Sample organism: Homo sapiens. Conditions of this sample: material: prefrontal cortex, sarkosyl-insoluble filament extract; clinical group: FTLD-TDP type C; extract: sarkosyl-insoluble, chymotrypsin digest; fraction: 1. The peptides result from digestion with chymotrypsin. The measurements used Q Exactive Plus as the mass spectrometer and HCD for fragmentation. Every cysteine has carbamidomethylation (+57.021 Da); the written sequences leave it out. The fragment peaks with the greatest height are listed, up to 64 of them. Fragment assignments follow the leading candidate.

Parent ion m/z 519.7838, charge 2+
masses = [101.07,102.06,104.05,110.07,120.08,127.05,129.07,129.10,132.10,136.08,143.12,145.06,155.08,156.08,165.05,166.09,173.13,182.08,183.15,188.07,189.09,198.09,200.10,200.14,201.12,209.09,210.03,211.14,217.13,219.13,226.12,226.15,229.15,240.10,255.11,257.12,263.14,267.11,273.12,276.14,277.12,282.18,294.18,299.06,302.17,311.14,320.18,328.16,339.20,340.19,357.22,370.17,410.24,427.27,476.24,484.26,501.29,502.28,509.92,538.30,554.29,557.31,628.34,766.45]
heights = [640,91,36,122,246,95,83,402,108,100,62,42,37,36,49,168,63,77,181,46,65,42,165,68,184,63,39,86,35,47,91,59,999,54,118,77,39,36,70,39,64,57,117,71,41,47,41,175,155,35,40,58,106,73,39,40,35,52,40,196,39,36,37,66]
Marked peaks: {"y1 +L": 132.10, "y2 +P": 229.15, "y3 +Q": 357.22, "y7": 766.45, "b2 +GS": 145.06, "b3 +Q": 273.12, "b4 +P": 370.17, "b6 +IA": 554.29, "y2-H2O": 211.14, "y3-H2O": 339.20, "y3-NH3": 340.19, "b2-H2O": 127.05, "b3-H2O": 255.11, "PIA internal": 282.18, "AQQ internal": 328.16, "QPIA internal": 410.24, "PIAQQ internal": 538.30, "imm. Q": 101.07}
What it could be:
#1 GSQPIAQQPL (very strong)
Modifications: none; Formula: C45H75N13O15; Intensity explained: 46%; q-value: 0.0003; Order not fixed by the main ion series: G1-S2, I5-A6